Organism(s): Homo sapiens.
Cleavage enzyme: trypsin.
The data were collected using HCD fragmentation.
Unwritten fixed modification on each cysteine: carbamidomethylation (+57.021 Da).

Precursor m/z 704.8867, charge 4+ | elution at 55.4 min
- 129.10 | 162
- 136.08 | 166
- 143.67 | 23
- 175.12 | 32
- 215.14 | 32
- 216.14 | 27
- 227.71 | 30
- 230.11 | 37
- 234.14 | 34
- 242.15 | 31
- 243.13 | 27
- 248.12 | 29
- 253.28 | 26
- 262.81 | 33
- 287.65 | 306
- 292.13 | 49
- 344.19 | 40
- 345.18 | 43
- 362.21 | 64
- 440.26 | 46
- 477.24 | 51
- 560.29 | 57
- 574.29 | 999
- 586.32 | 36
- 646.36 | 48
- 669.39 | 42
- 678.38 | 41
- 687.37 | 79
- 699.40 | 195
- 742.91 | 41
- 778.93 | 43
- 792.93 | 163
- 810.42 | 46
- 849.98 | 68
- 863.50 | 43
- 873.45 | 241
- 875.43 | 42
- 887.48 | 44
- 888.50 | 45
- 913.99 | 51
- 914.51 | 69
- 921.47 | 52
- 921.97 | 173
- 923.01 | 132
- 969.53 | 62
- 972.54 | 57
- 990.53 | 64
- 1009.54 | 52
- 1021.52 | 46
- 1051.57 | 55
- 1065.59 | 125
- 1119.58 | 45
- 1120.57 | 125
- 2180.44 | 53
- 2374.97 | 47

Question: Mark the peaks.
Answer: 234.14 [y2+ +SK], 362.21 [y3+ +Q], 477.24 [y4+ +D], 574.29 [y5+ +P], 287.65 [y5++], 687.37 [y6+ +L], 344.19 [y6++], 678.38 [y13++], 792.93 [y15++ +TQ], 913.99 [y17++ +EL], 216.14 [b2+ +SK], 586.32 [b5+ +LQE], 699.40 [b6+ +I], 990.53 [b8+ +YQ], 1119.58 [b9+ +E], 560.29 [b9++], 887.48 [b15++], 923.01 [b16++ +A], 972.54 [b17++ +V], 1065.59 [b19++ +GE], 129.10 [y1-H2O+], 345.18 [y3-NH3+], 230.11 [y4-H2O++], 440.26 [b4-NH3+], 778.93 [b13-H2O++], 914.51 [b16-NH3++], 215.14 [int. LT], 242.15 [int. LQ], 243.13 [int. EI], 292.13 [int. YQ], 136.08 [imm. Y]

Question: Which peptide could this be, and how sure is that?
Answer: SKLQEIYQELTQLKAAVGELPDQSK [99%]

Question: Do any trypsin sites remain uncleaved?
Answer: Cleavage was missed after K2 and K14, for a total of 2.